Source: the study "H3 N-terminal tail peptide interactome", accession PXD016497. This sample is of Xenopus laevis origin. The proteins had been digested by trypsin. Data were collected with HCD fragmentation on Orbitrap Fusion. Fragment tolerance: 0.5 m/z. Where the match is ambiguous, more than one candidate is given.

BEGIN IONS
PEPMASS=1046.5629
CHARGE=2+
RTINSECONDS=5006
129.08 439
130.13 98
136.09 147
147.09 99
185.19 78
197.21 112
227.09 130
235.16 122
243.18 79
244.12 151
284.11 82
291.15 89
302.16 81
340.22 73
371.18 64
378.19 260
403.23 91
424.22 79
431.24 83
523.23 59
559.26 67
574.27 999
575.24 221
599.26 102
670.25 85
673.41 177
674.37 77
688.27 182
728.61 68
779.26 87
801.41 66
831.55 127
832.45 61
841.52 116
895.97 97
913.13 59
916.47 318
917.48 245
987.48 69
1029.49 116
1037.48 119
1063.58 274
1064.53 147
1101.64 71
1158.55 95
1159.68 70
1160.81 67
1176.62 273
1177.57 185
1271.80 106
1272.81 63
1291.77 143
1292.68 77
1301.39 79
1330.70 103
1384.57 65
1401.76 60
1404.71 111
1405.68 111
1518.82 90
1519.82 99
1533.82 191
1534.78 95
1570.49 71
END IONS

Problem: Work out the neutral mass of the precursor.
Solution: The calculation (m/z − 1.00728) × 2 returns 2091.111 Da.

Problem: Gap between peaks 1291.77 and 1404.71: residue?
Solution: The gap amounts to 112.94; the matching residue is leucine or isoleucine (L/I) at residue mass 113.08.

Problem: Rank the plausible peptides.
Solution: TSLEKELDLFGSVVPVSGSK
Posterior probability: 0.99

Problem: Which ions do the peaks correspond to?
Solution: 129.08 y1-H2O, 147.09 y1, 284.11 b3-H2O, 291.15 y3, 302.16 b3, 378.19 y4, 403.23 a4, 431.24 b4, 523.23 y11-H2O 2+, 559.26 b5, 574.27 y6, 575.24 y6 13C, 670.25 b6-H2O, 673.41 y7, 674.37 y7 13C, 688.27 b6, 801.41 b7, 831.55 y16 2+, 841.52 y9-H2O, 895.97 y17 2+, 916.47 y10 or b8, 1029.49 b9, 1037.48 parent-H2O 2+, 1063.58 y11, 1064.53 y11 13C, 1158.55 b10-H2O, 1176.62 y12 or b10, 1291.77 y13, 1401.76 b13-H2O, 1404.71 y14, 1405.68 y14 13C, 1518.82 b14, 1519.82 b14 13C, 1533.82 y15, 1534.78 y15 13C

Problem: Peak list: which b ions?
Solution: b3, b4, b5, b6, b7, b9 and b14.

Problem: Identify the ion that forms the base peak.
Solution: The ion observed at m/z 574.27 is y6. It represents the last 6 residues (PVSGSK), charge 1+.